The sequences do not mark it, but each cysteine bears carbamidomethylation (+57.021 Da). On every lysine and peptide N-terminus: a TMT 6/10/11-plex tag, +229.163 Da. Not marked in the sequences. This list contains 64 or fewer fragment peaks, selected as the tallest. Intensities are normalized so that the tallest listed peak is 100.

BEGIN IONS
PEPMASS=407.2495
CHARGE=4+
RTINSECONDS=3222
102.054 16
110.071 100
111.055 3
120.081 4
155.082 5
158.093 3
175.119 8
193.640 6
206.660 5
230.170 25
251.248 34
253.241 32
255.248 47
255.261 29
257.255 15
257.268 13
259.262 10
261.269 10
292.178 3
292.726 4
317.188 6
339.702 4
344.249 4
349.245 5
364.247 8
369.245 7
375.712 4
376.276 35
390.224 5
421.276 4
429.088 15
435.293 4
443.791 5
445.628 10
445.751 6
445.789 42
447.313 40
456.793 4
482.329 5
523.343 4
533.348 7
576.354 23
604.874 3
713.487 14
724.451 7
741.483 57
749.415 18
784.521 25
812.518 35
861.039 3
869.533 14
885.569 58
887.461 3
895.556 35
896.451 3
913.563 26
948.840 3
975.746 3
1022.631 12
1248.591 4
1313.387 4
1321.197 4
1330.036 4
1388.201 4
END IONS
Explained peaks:
imm E 102.054
imm H 110.071
b1(2+) 193.640
tag ion 230.170
y1 376.276
y2 447.313
b2-17 482.329
y3 576.354
a4 713.487
b4-17 724.451
b4 741.483
a5 784.521
b5 812.518
a6 885.569
b6-18 895.556
b6 913.563
Possible sequences:
- RLIEATHEAK, probability 99%
Molecular formula: C66[13C]8H126N18[15N]2O20
Calculated mass: 1624.9666 Da
Mass error: +1.4 ppm
Bonds covered: 7 of 9
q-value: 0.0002
Protein: Glyoxylate reductase/hydroxypyruvate reductase (A0A3Q2GP95)
Precursor neutral mass: 1624.969 Da
Residues the ladder does not order: L2-E4

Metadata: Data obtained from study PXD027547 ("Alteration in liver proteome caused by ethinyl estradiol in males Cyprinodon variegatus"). In terms of species, the sample is from Cyprinodon variegatus. The proteins had been digested by trypsin. The mass spectrometer was LTQ Orbitrap Elite.